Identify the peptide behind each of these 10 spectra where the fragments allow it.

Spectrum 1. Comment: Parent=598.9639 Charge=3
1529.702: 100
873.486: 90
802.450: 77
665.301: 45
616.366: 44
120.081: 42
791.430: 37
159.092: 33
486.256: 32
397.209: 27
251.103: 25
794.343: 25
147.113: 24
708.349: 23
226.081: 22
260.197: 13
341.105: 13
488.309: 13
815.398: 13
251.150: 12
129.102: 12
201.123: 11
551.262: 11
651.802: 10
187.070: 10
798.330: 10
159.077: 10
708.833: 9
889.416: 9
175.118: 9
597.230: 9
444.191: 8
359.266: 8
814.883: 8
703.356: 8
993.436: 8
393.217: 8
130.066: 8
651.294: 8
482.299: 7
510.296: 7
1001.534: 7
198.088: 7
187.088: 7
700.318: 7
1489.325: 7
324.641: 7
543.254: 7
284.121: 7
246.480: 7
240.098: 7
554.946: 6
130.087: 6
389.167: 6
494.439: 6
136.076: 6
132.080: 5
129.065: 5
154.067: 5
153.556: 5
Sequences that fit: {"IHNAN[+0.9840]NEQAWQEVLK": "tentative, 45%", "IHN[+0.9840]ANNEQAWQEVLK": "tentative, 40%", "IHNANN[+0.9840]EQAWQEVLK": "doubtful, 15%"}
Interpreted peaks (first sequence):
1529.702: 100 [n/a]
873.486: 90 [y7]
802.450: 77 [y6]
665.301: 45 [b6]
616.366: 44 [y5]
120.081: 42 [n/a]
791.430: 37 [n/a]
159.092: 33 [immonium W]
486.256: 32 [n/a]
397.209: 27 [n/a]
251.103: 25 [n/a]
794.343: 25 [b7]
147.113: 24 [y1]
708.349: 23 [n/a]
226.081: 22 [n/a]
260.197: 13 [y2]
341.105: 13 [n/a]
488.309: 13 [y4]
815.398: 13 [n/a]
251.150: 12 [b2]
129.102: 12 [y1-H2O]
201.123: 11 [n/a]
551.262: 11 [b5]
651.802: 10 [n/a]
187.070: 10 [AN[+0.9840] internal]
798.330: 10 [n/a]
159.077: 10 [AN[+0.9840]-CO internal]
708.833: 9 [n/a]
889.416: 9 [n/a]
175.118: 9 [n/a]
597.230: 9 [n/a]
444.191: 8 [WQE internal]
359.266: 8 [y3]
814.883: 8 [n/a]
703.356: 8 [n/a]
993.436: 8 [b9]
393.217: 8 [y6-NH3(2+)]
130.066: 8 [n/a]
651.294: 8 [n/a]
482.299: 7 [n/a]
510.296: 7 [n/a]
1001.534: 7 [y8]
198.088: 7 [n/a]
187.088: 7 [n/a]
700.318: 7 [n/a]
1489.325: 7 [n/a]
324.641: 7 [b6-NH3(2+)]
543.254: 7 [WQEV internal]
284.121: 7 [n/a]
246.480: 7 [n/a]
240.098: 7 [n/a]
554.946: 6 [n/a]
130.087: 6 [y1-NH3]
389.167: 6 [b7-NH3(2+)]
494.439: 6 [n/a]
136.076: 6 [n/a]
132.080: 5 [n/a]
129.065: 5 [n/a]
154.067: 5 [n/a]
153.556: 5 [n/a]

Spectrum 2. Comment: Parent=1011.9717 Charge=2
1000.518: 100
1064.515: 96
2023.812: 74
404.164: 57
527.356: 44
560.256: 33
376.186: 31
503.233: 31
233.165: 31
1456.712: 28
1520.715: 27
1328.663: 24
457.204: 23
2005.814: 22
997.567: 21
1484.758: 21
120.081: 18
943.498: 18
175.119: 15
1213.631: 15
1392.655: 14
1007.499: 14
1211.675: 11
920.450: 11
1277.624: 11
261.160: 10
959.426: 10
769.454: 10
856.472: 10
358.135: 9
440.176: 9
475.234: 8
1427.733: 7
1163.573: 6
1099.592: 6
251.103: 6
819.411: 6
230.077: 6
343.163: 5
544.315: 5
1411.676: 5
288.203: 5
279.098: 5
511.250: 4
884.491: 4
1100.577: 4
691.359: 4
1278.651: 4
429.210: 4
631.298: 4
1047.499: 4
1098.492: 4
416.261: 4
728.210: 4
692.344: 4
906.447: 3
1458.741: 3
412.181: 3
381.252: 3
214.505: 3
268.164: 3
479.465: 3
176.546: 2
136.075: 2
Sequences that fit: {"C[+39.9949]FIVGADNVGSTQM[+15.9949]QQIR": "leaning, 70%", "another sequence or form": "doubtful, 30%"}
Interpreted peaks:
1000.518: 100 [y9-CH4SO]
1064.515: 96 [y9]
2023.812: 74 [n/a]
404.164: 57 [b3]
527.356: 44 [n/a]
560.256: 33 [b5]
376.186: 31 [n/a]
503.233: 31 [b4]
233.165: 31 [n/a]
1456.712: 28 [y14-CH4SO]
1520.715: 27 [y14]
1328.663: 24 [y12-CH4SO]
457.204: 23 [n/a]
2005.814: 22 [n/a]
997.567: 21 [n/a]
1484.758: 21 [n/a]
120.081: 18 [immonium F]
943.498: 18 [y8-CH4SO]
175.119: 15 [y1]
1213.631: 15 [y11-CH4SO]
1392.655: 14 [y12]
1007.499: 14 [y8]
1211.675: 11 [n/a]
920.450: 11 [y7]
1277.624: 11 [y11]
261.160: 10 [n/a]
959.426: 10 [b9]
769.454: 10 [n/a]
856.472: 10 [n/a]
358.135: 9 [GADN internal]
440.176: 9 [n/a]
475.234: 8 [a4]
1427.733: 7 [n/a]
1163.573: 6 [y10]
1099.592: 6 [y10-CH4SO]
251.103: 6 [n/a]
819.411: 6 [y6]
230.077: 6 [n/a]
343.163: 5 [VGAD internal]
544.315: 5 [y4]
1411.676: 5 [n/a]
288.203: 5 [y2]
279.098: 5 [n/a]
511.250: 4 [n/a]
884.491: 4 [n/a]
1100.577: 4 [n/a]
691.359: 4 [y5]
1278.651: 4 [n/a]
429.210: 4 [n/a]
631.298: 4 [b6]
1047.499: 4 [y9-NH3]
1098.492: 4 [n/a]
416.261: 4 [y3]
728.210: 4 [n/a]
692.344: 4 [n/a]
906.447: 3 [n/a]
1458.741: 3 [n/a]
412.181: 3 [n/a]
381.252: 3 [n/a]
214.505: 3 [n/a]
268.164: 3 [n/a]
479.465: 3 [n/a]
176.546: 2 [n/a]
136.075: 2 [n/a]

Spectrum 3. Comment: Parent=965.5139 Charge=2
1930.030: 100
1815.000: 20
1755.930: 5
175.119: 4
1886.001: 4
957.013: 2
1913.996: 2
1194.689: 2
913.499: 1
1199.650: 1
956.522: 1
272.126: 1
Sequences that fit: {"DGVLTVEAPLPQLAITDR + a sodium ion in place of a proton (+21.982 Da) (site open)": "tentative, 40%", "another sequence or form": "tentative, 60%"}
Interpreted peaks:
1930.030: 100 [prec]
1815.000: 20 [y17]
1755.930: 5 [b17]
175.119: 4 [y1]
1886.001: 4 [n/a]
957.013: 2 [prec-NH3(2+)]
1913.996: 2 [n/a]
1194.689: 2 [y11]
913.499: 1 [y8]
1199.650: 1 [n/a]
956.522: 1 [prec-H2O(2+)]
272.126: 1 [b3]

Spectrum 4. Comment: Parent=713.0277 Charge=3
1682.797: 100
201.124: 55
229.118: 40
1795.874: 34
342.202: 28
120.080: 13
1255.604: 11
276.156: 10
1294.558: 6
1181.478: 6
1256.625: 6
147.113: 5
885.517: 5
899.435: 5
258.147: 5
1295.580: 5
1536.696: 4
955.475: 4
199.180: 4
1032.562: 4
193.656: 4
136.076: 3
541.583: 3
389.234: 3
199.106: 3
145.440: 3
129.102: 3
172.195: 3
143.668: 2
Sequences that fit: {"DLILPTDNPEYLNDLIEK with a sodium ion in place of a proton (+21.982 Da) (unlocalised)": "tentative, 40%", "another sequence or form": "tentative, 60%"}
Interpreted peaks:
1682.797: 100 [y14]
201.124: 55 [a2]
229.118: 40 [b2]
1795.874: 34 [y15]
342.202: 28 [b3]
120.080: 13 [n/a]
1255.604: 11 [n/a]
276.156: 10 [y2]
1294.558: 6 [n/a]
1181.478: 6 [n/a]
1256.625: 6 [n/a]
147.113: 5 [y1]
885.517: 5 [n/a]
899.435: 5 [n/a]
258.147: 5 [y2-H2O]
1295.580: 5 [n/a]
1536.696: 4 [n/a]
955.475: 4 [n/a]
199.180: 4 [n/a]
1032.562: 4 [n/a]
193.656: 4 [n/a]
136.076: 3 [immonium Y]
541.583: 3 [n/a]
389.234: 3 [n/a]
199.106: 3 [PT internal]
145.440: 3 [n/a]
129.102: 3 [y1-H2O]
172.195: 3 [n/a]
143.668: 2 [n/a]

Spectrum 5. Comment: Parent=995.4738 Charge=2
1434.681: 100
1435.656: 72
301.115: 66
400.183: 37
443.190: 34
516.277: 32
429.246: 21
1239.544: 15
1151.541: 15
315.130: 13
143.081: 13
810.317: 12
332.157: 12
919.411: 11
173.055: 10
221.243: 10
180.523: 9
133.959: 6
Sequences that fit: {"[+43.0058]-VGDQLPVSDLYEDSPANK": "doubtful, 35%", "another sequence or form": "leaning, 65%"}
Interpreted peaks:
1434.681: 100 [y13]
1435.656: 72 [n/a]
301.115: 66 [GDQ internal]
400.183: 37 [n/a]
443.190: 34 [b4]
516.277: 32 [y5]
429.246: 21 [y4]
1239.544: 15 [n/a]
1151.541: 15 [y10]
315.130: 13 [b3]
143.081: 13 [b1]
810.317: 12 [n/a]
332.157: 12 [n/a]
919.411: 11 [n/a]
173.055: 10 [GD internal]
221.243: 10 [n/a]
180.523: 9 [n/a]
133.959: 6 [n/a]

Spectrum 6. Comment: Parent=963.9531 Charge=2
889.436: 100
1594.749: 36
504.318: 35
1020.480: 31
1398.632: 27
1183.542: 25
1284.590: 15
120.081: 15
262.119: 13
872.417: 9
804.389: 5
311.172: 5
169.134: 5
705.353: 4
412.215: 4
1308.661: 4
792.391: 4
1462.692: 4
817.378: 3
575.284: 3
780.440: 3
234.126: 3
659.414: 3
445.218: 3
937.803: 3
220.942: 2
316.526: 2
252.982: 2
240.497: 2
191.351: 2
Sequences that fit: {"GGFAPVNTYMPPQGFMGR": "fairly confident, 90%"}
Calculated mass: 1925.8917 Da
Bond coverage: 8 of 17
Order not shown by the fragments: G1-F3, P5-V6, P12-R18
Interpreted peaks:
889.436: 100 [y8]
1594.749: 36 [y14]
504.318: 35 [n/a]
1020.480: 31 [y9]
1398.632: 27 [y12]
1183.542: 25 [y10]
1284.590: 15 [y11]
120.081: 15 [immonium F]
262.119: 13 [b3]
872.417: 9 [y8-NH3]
804.389: 5 [n/a]
311.172: 5 [PVN internal]
169.134: 5 [n/a]
705.353: 4 [n/a]
412.215: 4 [n/a]
1308.661: 4 [n/a]
792.391: 4 [y7]
1462.692: 4 [n/a]
817.378: 3 [n/a]
575.284: 3 [PVNTY internal]
780.440: 3 [n/a]
234.126: 3 [a3]
659.414: 3 [n/a]
445.218: 3 [n/a]
937.803: 3 [n/a]
220.942: 2 [n/a]
316.526: 2 [n/a]
252.982: 2 [n/a]
240.497: 2 [n/a]
191.351: 2 [n/a]

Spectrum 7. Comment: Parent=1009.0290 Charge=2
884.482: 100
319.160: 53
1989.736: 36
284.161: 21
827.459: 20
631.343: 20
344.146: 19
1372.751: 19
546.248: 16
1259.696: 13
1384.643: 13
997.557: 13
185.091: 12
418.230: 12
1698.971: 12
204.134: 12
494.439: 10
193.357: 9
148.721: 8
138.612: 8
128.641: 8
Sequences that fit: {"TTVEDVLDFLGPVNVVN[+0.9840]GK": "confident, 99%"}
Calculated mass: 2016.0415 Da
Bond coverage: 9 of 18
Order not shown by the fragments: T1-D5, L7-F9, P12-V13, N14-V15, G18-K19
Interpreted peaks:
884.482: 100 [y9]
319.160: 53 [y3]
1989.736: 36 [n/a]
284.161: 21 [b3-H2O]
827.459: 20 [y8]
631.343: 20 [y6]
344.146: 19 [VED internal]
1372.751: 19 [y13]
546.248: 16 [b5]
1259.696: 13 [n/a]
1384.643: 13 [n/a]
997.557: 13 [y10]
185.091: 12 [b2-H2O]
418.230: 12 [y4]
1698.971: 12 [n/a]
204.134: 12 [y2]
494.439: 10 [n/a]
193.357: 9 [n/a]
148.721: 8 [n/a]
138.612: 8 [n/a]
128.641: 8 [n/a]

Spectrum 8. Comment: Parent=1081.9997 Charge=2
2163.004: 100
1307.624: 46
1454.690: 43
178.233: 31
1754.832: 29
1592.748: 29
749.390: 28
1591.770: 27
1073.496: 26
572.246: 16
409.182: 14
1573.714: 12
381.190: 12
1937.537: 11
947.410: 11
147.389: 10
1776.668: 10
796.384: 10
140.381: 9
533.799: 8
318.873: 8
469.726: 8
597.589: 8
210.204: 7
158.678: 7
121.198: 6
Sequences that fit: {"N[+0.9840]GVHYHFTNVEDMTASIAR": "fairly confident, 90%"}
Calculated mass: 2161.9851 Da
Bond coverage: 5 of 18
Order not shown by the fragments: N1-H4, T8-D12, M13-R19
Interpreted peaks:
2163.004: 100 [prec]
1307.624: 46 [y12]
1454.690: 43 [y13]
178.233: 31 [n/a]
1754.832: 29 [y15]
1592.748: 29 [n/a]
749.390: 28 [y7]
1591.770: 27 [y14]
1073.496: 26 [prec-NH3(2+)]
572.246: 16 [b5]
409.182: 14 [b4]
1573.714: 12 [y14-H2O]
381.190: 12 [a4]
1937.537: 11 [n/a]
947.410: 11 [n/a]
147.389: 10 [n/a]
1776.668: 10 [n/a]
796.384: 10 [y14(2+)]
140.381: 9 [n/a]
533.799: 8 [n/a]
318.873: 8 [n/a]
469.726: 8 [n/a]
597.589: 8 [n/a]
210.204: 7 [n/a]
158.678: 7 [n/a]
121.198: 6 [n/a]

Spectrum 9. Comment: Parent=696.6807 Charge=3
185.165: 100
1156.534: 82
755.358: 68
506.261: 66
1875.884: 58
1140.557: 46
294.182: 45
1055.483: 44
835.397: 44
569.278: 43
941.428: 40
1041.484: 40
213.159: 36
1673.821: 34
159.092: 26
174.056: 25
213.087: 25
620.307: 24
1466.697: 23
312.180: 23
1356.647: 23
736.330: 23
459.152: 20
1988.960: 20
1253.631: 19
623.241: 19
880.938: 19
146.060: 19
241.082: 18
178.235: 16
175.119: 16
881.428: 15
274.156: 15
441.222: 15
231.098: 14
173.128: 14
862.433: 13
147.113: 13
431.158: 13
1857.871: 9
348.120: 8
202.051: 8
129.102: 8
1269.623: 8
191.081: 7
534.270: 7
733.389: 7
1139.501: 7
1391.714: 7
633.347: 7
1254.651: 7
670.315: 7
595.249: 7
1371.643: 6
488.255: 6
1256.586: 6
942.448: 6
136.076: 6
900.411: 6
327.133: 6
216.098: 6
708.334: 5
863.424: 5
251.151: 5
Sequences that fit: unidentified

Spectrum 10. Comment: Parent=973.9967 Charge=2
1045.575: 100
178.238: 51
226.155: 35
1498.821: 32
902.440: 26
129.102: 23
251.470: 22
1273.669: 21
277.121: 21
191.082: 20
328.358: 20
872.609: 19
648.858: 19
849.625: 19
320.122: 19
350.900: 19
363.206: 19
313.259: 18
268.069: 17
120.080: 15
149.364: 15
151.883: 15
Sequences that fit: {"[+43.0058]-FEEPKLDPINEQFVAK": "doubtful, 35%", "another sequence or form": "leaning, 65%"}
Interpreted peaks:
1045.575: 100 [y9]
178.238: 51 [n/a]
226.155: 35 [PK internal]
1498.821: 32 [y13]
902.440: 26 [b7]
129.102: 23 [y1-H2O]
251.470: 22 [n/a]
1273.669: 21 [y11]
277.121: 21 [n/a]
191.082: 20 [b1]
328.358: 20 [n/a]
872.609: 19 [n/a]
648.858: 19 [n/a]
849.625: 19 [n/a]
320.122: 19 [b2]
350.900: 19 [n/a]
363.206: 19 [n/a]
313.259: 18 [n/a]
268.069: 17 [n/a]
120.080: 15 [immonium F]
149.364: 15 [n/a]
151.883: 15 [n/a]

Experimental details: The study's record names Spodoptera frugiperda and Trichoplusia ni. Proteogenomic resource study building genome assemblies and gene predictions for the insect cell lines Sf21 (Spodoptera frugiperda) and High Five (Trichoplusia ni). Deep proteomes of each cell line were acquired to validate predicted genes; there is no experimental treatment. Protein digestion was performed with trypsin. Note that fragments of known charge are reported as if singly charged.